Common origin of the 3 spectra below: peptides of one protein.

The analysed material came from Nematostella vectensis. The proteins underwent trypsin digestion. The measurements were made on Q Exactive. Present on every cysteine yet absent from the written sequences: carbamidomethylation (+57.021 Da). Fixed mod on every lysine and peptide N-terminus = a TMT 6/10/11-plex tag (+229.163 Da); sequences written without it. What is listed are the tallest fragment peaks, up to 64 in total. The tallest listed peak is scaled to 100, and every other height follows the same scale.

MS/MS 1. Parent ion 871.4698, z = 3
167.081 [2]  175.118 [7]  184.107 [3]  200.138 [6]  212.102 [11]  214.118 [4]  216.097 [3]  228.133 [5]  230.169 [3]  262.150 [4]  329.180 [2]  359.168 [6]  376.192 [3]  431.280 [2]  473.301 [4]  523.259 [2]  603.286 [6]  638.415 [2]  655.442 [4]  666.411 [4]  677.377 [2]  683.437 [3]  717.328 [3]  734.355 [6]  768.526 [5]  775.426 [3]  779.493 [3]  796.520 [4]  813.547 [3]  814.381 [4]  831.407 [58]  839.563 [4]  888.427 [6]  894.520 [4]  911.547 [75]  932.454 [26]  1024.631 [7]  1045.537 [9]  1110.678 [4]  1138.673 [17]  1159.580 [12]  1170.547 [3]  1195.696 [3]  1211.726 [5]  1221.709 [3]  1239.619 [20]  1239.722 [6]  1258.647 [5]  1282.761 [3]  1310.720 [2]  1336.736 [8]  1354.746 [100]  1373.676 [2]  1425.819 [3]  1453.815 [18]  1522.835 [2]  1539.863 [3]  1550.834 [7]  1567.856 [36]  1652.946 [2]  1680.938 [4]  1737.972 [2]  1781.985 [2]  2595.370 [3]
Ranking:
* SRPIIDINTDVNITPNPFNSR (99%)
Fragment matches: y1 at 175.118; int(PN-CO) at 184.107; int(IN-CO) at 200.138; int(PN) at 212.102; int(VN) at 214.118; int(NT) at 216.097; int(IN) at 228.133; intact tag at 230.169; y2 at 262.150; int(INT) at 329.180; y3-NH3 at 359.168; y3 at 376.192; b2 at 473.301; y4 at 523.259; y5-NH3 at 603.286; a4 at 655.442; b4-NH3 at 666.411; b4 at 683.437; y6-NH3 at 717.328; y6 at 734.355; a5 at 768.526; b12-H2O++ at 775.426; b5-NH3 at 779.493; b5 at 796.520; y7-NH3 at 814.381; y7 at 831.407; b6-NH3 at 894.520; b6 at 911.547; y8 at 932.454; b7 at 1024.631; y9 at 1045.537; a8 at 1110.678; b8 at 1138.673; y10 at 1159.580; a9 at 1211.726; b9-H2O at 1221.709; b9 at 1239.722; y11 at 1258.647; b10-H2O at 1336.736; b10 at 1354.746; y12 at 1373.676; a11 at 1425.819; b11 at 1453.815; a12 at 1539.863; b12-NH3 at 1550.834; b12 at 1567.856; a13 at 1652.946; b13 at 1680.938; b14 at 1781.985

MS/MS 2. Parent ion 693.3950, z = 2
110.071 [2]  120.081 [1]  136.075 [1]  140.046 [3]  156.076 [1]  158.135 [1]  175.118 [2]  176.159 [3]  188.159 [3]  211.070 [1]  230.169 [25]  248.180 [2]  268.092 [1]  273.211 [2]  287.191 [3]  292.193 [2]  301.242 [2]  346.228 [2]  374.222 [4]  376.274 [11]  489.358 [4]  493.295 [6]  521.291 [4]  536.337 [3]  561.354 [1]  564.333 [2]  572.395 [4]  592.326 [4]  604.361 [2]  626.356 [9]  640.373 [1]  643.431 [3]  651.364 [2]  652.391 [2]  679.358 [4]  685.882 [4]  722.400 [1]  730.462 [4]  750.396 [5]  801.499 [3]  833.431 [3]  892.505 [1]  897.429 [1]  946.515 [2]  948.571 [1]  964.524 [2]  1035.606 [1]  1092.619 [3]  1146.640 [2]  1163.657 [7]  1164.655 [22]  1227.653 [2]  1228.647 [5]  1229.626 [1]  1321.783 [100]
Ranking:
* GSFASAM(+15.99)LK (99%)
Fragment matches: imm. F at 120.081; intact tag at 230.169; b1 at 287.191; a2 at 346.228; b2 at 374.222; y1 at 376.274; y2 at 489.358; a3 at 493.295; b3 at 521.291; a4 at 564.333; y3-CH4SO at 572.395; b4 at 592.326; y4-CH4SO at 643.431; a5 at 651.364; b5 at 679.358; a6 at 722.400; y5-CH4SO at 730.462; b6 at 750.396; y6-CH4SO at 801.499; b7-CH4SO at 833.431; b7 at 897.429; b8-CH4SO at 946.515; y7-CH4SO at 948.571; y8-CH4SO at 1035.606

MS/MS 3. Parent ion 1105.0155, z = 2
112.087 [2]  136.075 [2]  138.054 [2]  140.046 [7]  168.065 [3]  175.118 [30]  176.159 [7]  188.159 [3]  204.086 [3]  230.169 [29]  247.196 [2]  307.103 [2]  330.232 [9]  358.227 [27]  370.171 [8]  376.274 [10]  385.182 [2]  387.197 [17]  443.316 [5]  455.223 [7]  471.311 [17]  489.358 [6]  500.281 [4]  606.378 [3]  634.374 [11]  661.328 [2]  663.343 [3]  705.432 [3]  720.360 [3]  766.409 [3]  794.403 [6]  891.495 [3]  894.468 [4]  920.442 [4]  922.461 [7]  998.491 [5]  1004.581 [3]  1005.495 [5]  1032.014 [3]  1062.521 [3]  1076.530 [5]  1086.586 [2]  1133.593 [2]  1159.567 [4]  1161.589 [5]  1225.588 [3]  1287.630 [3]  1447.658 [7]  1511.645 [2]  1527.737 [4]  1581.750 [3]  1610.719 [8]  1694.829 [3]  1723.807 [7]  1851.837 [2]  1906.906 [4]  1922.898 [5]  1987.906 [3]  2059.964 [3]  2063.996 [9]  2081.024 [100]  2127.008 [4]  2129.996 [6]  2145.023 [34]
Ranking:
* QLYCQM(+15.99)GVSSM(+15.99)YIPDR (99%)
Fragment matches: imm. R-NH3 at 112.087; imm. Y at 136.075; y1 at 175.118; intact tag at 230.169; a1 at 330.232; b1 at 358.227; y3-NH3 at 370.171; y3 at 387.197; a2 at 443.316; b2 at 471.311; y4 at 500.281; a3 at 606.378; b3 at 634.374; y5 at 663.343; a4 at 766.409; b4 at 794.403; a5 at 894.468; y8-CH4SO at 920.442; b5 at 922.461; b6-CH4SO at 1005.495; b7-CH4SO at 1062.521; y10-CH4SO at 1076.530; b8-CH4SO at 1161.589; b8 at 1225.588

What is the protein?
Integrin alpha-2 domain-containing protein (NEMVEDRAFT_v1g238305, A7RHH6).

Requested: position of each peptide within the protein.
QLYCQMGVSSMYIPDR (191-206), SRPIIDINTDVNITPNPFNSR (483-503), GSFASAMLK (644-652).

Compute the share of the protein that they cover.
46 of its 1283 residues (4%).